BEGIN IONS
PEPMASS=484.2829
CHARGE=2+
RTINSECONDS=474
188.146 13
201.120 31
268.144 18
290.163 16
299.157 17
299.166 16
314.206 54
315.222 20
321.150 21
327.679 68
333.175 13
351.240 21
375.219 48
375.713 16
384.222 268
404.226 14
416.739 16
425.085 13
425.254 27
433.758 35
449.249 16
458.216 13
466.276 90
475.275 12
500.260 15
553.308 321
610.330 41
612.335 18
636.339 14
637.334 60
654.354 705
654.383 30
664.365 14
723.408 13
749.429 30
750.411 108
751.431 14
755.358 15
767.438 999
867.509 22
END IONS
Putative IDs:
1) TVLTSKYR, probability 0.90
Modified residues: none; Formula: C43H74N12O13; Theoretical neutral mass: 966.5498 Da; Error: +1.5 ppm; Share of listed intensity explained: 88%; Neutral mass: 966.551 Da; Order not shown by the fragments: K6-R8
Peak annotations: [(767.44, "y(6)"), (654.35, "y(5)"), (553.31, "y(4)"), (384.22, "y(6)^2"), (750.41, "y(6)-NH3"), (466.28, "y(3)"), (327.68, "y(5)^2"), (637.33, "y(5)-NH3"), (314.21, "b(3)"), (375.22, "y(6)-H2O^2"), (433.76, "y(7)^2"), (201.12, "b(2)"), (749.43, "y(6)-H2O"), (321.15, "y(2)-NH3"), (375.71, "y(6)-NH3^2"), (449.25, "y(3)-NH3"), (636.34, "y(5)-H2O"), (475.28, "p-H2O^2")]

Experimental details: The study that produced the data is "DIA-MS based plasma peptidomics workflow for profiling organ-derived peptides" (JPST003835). Sample origin: Mus musculus. The sample: material: muscle; extract: endogenous peptide extract. There was no protease digestion in this experiment. Data were collected on timsTOF HT.